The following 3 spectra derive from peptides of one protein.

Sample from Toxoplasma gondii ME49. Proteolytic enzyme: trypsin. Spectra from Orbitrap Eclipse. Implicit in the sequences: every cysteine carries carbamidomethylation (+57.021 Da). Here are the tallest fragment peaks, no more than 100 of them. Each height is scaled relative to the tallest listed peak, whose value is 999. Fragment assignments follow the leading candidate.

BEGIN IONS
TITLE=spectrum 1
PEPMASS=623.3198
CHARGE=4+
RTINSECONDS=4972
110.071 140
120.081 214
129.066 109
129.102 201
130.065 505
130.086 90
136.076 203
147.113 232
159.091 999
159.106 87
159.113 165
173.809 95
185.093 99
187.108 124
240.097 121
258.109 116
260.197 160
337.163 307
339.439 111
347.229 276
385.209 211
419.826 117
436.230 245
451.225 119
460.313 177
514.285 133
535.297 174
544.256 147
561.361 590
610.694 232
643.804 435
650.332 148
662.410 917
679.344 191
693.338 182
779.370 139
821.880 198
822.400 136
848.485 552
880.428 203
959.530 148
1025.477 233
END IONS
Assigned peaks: y1 147.113; y2 260.197; y3 347.229; y4 460.313; y5 561.361; y6 662.410; y7 848.485; b3 337.163; b4 436.230; b5 535.297; b6 650.332; b7 779.370; b11++ 643.804; b12++ 693.338; b14++ 821.880; y1-H2O 129.102; y1-NH3 130.086; y8-NH3 959.530; b9-H2O 1025.477; internal EQ-H2O 240.097; internal EQ 258.109; imm. H 110.071; imm. Y 136.076; imm. W 159.091
First choice: AQHVVDETYKDVEQWTTLSIK, probability 99%

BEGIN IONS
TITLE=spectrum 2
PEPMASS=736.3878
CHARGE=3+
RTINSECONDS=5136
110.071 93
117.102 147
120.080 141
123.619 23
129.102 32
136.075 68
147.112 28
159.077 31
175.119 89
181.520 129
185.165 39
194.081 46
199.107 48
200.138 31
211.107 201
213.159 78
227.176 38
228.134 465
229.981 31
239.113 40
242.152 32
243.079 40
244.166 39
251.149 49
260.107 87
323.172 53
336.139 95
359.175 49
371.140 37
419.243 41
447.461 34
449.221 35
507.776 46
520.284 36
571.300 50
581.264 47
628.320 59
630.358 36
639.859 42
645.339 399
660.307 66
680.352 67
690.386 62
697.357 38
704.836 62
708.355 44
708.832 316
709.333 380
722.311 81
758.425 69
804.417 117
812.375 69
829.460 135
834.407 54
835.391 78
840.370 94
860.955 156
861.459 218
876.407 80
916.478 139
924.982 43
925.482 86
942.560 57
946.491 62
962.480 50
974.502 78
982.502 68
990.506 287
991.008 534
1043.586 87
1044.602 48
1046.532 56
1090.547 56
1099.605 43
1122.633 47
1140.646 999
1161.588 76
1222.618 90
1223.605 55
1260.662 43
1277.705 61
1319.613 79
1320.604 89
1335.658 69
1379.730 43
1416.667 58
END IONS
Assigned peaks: y1 175.119; y3 419.243; y5 645.339; y5++ 323.172; y6 758.425; y7 829.460; y9 1043.586; y10 1140.646; y11 1277.705; y14++ 804.417; y15++ 860.955; y16++ 924.982; y17++ 990.506; b2 228.134; b3 359.175; y10-H2O 1122.633; y16-NH3++ 916.478; b2-NH3 211.107; a2 200.138; internal PT 199.107; internal TH 239.113; internal QL 242.152; internal QM 260.107; imm. H 110.071; y15++ iso1 861.459; y16++ iso1 925.482; y17++ iso1 991.008
First choice: VQMQLNDTHPTIAIPELMR, probability 90%

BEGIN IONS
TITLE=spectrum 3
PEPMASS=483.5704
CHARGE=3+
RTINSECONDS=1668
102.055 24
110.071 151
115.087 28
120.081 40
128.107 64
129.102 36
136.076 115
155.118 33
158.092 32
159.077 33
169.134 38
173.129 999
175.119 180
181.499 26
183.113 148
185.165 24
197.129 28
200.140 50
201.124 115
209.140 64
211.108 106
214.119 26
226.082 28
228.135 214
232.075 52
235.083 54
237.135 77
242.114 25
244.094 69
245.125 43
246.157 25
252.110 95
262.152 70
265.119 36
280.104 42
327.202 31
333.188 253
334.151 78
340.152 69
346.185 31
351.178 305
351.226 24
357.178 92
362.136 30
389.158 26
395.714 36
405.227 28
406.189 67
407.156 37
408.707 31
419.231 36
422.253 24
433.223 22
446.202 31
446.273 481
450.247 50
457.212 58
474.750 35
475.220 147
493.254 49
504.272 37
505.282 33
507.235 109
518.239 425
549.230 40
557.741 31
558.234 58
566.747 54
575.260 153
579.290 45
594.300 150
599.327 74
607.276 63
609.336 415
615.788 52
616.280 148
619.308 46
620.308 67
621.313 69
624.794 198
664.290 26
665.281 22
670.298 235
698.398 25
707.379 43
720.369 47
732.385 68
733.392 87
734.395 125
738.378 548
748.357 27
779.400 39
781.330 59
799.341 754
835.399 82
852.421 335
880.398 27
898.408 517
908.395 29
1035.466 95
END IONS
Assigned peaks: y1 175.119; y2 246.157; y3 406.189; y4 507.235; y5 670.298; y6 799.341; y7 898.408; y8 1035.466; y8++ 518.239; y9++ 575.260; y10++ 624.794; b2 201.124; b7 779.400; y1-NH3 158.092; y3-NH3 389.158; y6-H2O 781.330; y7-H2O 880.398; y9-NH3++ 566.747; y10-H2O++ 615.788; y10-NH3++ 616.280; b2-H2O 183.113; a2 173.129; internal HV-CO 209.140; internal VN 214.119; internal CA 232.075; internal HV 237.135; internal NH 252.110; internal YT 265.119; internal IVN 327.202; internal VNH 351.178; internal VNHV 450.247; imm. E 102.055; imm. H 110.071; imm. Y 136.076
First choice: SIVNHVEYTCAR, probability 99%
Likely co-fragmented peptide: LNEYLASR (2+), giving b2 228.135; y2 262.152; y3 333.188; b3 357.178; y4 446.273; y5 609.336; y6 738.378; y7 852.421

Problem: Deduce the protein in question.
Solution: Alpha-1,4 glucan phosphorylase (TGME49_310670, S8EYF4).

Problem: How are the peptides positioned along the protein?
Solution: SIVNHVEYTCAR (73-84), VQMQLNDTHPTIAIPELMR (375-393), AQHVVDETYKDVEQWTTLSIK (842-862).

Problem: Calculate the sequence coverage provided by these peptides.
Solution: That is 52 of 913 residues, so 6%.